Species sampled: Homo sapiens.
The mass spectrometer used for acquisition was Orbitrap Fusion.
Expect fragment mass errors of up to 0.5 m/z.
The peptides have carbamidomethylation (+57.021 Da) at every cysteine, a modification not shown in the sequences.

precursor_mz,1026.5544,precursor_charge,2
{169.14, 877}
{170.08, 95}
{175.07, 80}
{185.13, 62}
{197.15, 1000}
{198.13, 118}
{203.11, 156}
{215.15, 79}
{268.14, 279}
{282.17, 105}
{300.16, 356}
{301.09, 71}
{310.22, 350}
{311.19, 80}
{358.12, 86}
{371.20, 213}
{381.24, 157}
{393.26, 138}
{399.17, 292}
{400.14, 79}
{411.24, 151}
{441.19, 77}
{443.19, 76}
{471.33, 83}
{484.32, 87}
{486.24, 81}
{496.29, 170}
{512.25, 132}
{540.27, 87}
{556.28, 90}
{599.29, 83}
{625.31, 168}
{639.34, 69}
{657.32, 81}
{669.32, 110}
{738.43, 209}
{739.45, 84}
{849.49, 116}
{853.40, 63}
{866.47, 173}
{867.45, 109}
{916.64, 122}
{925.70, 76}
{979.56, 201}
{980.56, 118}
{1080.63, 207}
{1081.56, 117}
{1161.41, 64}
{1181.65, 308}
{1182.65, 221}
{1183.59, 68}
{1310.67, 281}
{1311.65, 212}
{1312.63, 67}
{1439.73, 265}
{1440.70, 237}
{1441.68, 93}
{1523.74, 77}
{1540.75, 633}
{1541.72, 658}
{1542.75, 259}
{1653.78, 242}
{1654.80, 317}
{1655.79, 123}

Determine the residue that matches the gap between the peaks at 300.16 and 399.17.
A difference of 99.01 is observed; it matches valine (V), residue mass 99.07.

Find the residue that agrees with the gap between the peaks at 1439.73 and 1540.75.
With a residue mass of 101.05, threonine (T) matches the gap of 101.02.

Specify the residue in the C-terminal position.
K, lysine.

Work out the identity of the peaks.
268.14  y2+ +IK[Label:13C(6)15N(2)]
381.24  y3+ +I
496.29  y4+ +D
625.31  y5+ +E
738.43  y6+ +L
866.47  y7+ +Q
979.56  y8+ +L
1080.63  y9+ +T
1181.65  y10+ +T
1310.67  y11+ +E
1439.73  y12+ +E
1540.75  y13+ +T
925.70  y16++ +PVI
203.11  b2+ +MA
300.16  b3+ +P
399.17  b4+ +V
512.25  b5+ +I
849.49  y7-NH3+
1523.74  y13-NH3+
916.64  y16-H2O++
185.13  b2-H2O+
282.17  b3-H2O+
853.40  b8-H2O+
1654.80  b15-NH3+
175.07  a2+
371.20  a4+
484.32  a5+
1653.78  y14+ or b15-H2O+
400.14  b4+ isotope
739.45  y6+ isotope
867.45  y7+ isotope
980.56  y8+ isotope
1081.56  y9+ isotope
1182.65  y10+ isotope
1311.65  y11+ isotope
1440.70  y12+ isotope
1541.72  y13+ isotope
1655.79  b15-NH3+ isotope

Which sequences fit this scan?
{"MAPVITEETTLQLEDIIK[Label:13C(6)15N(2)]": 0.99}

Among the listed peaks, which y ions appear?
y2, y3, y4, y5, y6, y7, y8, y9, y10, y11, y12, y13 and y16.

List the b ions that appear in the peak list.
b2, b3, b4 and b5.

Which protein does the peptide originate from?
U3 small nucleolar ribonucleoprotein protein MPP10 (MPHOSPH10, O00566), residues 413 to 430.